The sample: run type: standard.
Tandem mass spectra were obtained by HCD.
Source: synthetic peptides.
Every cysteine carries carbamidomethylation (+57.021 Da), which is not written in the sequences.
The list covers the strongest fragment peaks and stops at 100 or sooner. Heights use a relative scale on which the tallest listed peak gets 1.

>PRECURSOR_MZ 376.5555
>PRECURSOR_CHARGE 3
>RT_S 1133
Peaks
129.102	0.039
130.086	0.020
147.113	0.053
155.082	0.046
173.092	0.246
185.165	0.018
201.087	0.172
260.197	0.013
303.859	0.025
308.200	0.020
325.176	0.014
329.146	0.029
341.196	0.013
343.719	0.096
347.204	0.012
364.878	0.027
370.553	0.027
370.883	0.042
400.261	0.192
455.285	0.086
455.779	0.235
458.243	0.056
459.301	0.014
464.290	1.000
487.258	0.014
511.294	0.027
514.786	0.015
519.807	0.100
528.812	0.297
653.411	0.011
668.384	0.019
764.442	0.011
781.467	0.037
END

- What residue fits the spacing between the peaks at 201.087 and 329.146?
  The residue mass of glutamine (Q) is 128.059, which matches the gap of 128.059.

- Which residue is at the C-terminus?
  Lysine, symbol K.

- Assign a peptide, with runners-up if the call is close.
  1. AEQLARGAALK | 0.99

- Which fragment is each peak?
  y9++ 464.290
y10++ 528.812
a2 173.092
y9-NH3++ 455.779
y8++ 400.261
b2 201.087
y10-H2O++ 519.807
y7++ 343.719
y1 147.113
parent-NH3+++ 370.883
y1-H2O 129.102
b3 329.146
parent-H2O+++ 370.553
y1-NH3 130.086
y6++ 308.200
y2 260.197

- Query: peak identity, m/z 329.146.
  That's b3 at m/z 329.146, in other words the first 3 residues (AEQ), charge 1+.

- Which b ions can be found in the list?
  b2 and b3.